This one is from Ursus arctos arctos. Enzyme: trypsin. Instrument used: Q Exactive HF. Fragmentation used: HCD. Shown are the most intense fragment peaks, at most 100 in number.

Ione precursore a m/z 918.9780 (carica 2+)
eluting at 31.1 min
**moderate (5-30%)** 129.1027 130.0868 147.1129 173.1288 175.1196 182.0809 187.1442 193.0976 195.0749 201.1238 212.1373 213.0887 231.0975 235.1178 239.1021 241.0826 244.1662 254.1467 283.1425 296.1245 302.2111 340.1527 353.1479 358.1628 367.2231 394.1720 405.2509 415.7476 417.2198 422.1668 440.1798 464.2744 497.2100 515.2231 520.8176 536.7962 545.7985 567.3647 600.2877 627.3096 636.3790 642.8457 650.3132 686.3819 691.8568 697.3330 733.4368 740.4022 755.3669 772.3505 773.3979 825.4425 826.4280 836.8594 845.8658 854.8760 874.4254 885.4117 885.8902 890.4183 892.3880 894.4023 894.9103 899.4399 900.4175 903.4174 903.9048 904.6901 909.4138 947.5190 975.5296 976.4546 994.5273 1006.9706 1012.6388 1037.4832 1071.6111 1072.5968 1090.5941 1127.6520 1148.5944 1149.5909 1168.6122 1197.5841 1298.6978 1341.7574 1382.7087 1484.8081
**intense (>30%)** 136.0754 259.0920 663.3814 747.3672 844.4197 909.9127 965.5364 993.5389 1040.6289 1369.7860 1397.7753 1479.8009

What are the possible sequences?
EEVPTLRPAPPPISGGGY (almost certain)

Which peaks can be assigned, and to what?
136.0754 (immonium Y), 173.1288 (int IS-CO), 182.0809 (y1), 201.1238 (int IS), 231.0975 (a2), 239.1021 (y2), 241.0826 (b2-H2O), 259.0920 (b2), 296.1245 (y3), 340.1527 (b3-H2O), 353.1479 (y4), 358.1628 (b3), 405.2509 (int PPPI), 422.1668 (y5-H2O), 440.1798 (y5), 536.7962 (b10-H2O++), 545.7985 (b10++), 636.3790 (int PTLRPA), 642.8457 (b12++), 650.3132 (y7), 740.4022 (y15++), 747.3672 (y8), 825.4425 (b7), 844.4197 (y9), 965.5364 (a9), 975.5296 (b9-H2O), 993.5389 (b9), 1090.5941 (b10), 1168.6122 (y12), 1369.7860 (a13), 1397.7753 (b13), 1479.8009 (y15), 1484.8081 (b14)